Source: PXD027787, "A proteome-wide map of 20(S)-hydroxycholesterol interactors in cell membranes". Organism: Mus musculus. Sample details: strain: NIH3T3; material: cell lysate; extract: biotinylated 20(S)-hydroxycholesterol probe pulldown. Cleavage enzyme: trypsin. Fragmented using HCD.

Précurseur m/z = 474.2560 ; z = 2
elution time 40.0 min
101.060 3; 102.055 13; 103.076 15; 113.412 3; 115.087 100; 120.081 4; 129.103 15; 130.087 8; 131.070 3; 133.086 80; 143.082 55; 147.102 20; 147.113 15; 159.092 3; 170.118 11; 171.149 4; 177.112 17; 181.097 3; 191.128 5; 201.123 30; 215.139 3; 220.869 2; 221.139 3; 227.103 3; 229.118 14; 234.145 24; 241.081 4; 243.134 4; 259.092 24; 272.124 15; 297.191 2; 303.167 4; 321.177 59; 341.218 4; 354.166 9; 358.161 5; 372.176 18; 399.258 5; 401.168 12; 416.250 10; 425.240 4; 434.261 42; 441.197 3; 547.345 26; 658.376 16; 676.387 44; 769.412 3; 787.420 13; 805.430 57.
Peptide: [+43.0058]-VEEILSSK (85%)
Mods: carbamylation on the N-terminus
Formula: C40H70N10O16
Monoisotopic mass: 946.4971 Da
Matched intensity: 74%
Bond coverage: 7 of 7
Fragment ions: 102.055 (E immonium) | 115.087 (a1+) | 129.103 (y1-H2O+) | 130.087 (y1-NH3+) | 143.082 (b1+) | 147.113 (y1+) | 201.123 (int LS) | 215.139 (int EI-CO) | 234.145 (y2+) | 241.081 (int EE-H2O) | 243.134 (int EI) | 259.092 (int EE) | 272.124 (b2+) | 303.167 (y3-H2O+) | 321.177 (y3+) | 354.166 (int EEI-H2O) | 372.176 (int EEI) | 401.168 (b3+) | 416.250 (y4-H2O+) | 434.261 (y4+) | 547.345 (y5+) | 658.376 (y6-H2O+) | 676.387 (y6+) | 787.420 (y7-H2O+) | 805.430 (y7+)